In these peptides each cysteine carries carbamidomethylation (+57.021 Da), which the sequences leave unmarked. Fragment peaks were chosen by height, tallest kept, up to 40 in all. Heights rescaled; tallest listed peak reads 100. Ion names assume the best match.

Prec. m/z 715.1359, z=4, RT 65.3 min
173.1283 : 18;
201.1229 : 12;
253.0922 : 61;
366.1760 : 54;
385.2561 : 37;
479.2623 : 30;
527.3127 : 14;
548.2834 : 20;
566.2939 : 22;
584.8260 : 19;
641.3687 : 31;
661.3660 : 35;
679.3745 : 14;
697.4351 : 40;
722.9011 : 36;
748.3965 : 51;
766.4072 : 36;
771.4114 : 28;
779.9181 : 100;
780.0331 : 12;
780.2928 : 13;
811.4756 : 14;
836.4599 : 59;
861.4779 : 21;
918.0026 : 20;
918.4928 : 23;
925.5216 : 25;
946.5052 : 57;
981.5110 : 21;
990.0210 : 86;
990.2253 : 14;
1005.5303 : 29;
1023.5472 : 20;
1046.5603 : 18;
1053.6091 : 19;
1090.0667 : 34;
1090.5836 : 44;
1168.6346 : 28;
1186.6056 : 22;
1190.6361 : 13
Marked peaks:
- 385.2561: y3
- 697.4351: y6
- 811.4756: y7
- 925.5216: y8
- 1053.6091: y9
- 527.3127: y9^2
- 1168.6346: y10
- 584.8260: y10^2
- 641.3687: y11^2
- 722.9011: y12^2
- 779.9181: y13^2
- 836.4599: y14^2
- 918.0026: y15^2
- 946.5052: y16^2
- 990.0210: y17^2
- 1046.5603: y18^2
- 1090.0667: y19^2
- 253.0922: b2
- 366.1760: b3
- 479.2623: b4
- 566.2939: b5
- 679.3745: b6
- 766.4072: b7
- 1023.5472: b10
- 1186.6056: b11
- 771.4114: y13-17^2
- 981.5110: y17-17^2
- 548.2834: b5-18
- 661.3660: b6-18
- 748.3965: b7-18
- 861.4779: b8-18
- 1005.5303: b10-18
- 173.1283: internal-LS-28
- 201.1229: internal-LS
First choice: DHLLSISLSGYINYLDKNNPSKPLR
Match confidence: 99%
Alternatives: nothing close
Modifications: none | Calculated mass: 2856.5134 Da | Error: +0.4 ppm | Share of listed intensity explained: 91% | Source protein: WD repeat-containing protein 1 (Wdr1, O88342) | Residues: 290-314 | Taxon: Mus musculus | Stretches of unproven order: D1-H2, P20-K22, P23-R25

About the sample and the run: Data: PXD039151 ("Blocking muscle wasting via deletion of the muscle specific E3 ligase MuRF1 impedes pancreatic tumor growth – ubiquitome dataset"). The sample comes from Mus musculus. Conditions of this sample: material: tibialis anterior muscle (pooled); extract: diGly (K-ε-GG) ubiquitin remnant peptide enrichment. Enzyme used for proteolysis: trypsin. Precursors were fragmented using HCD; instrument: Orbitrap Fusion Lumos.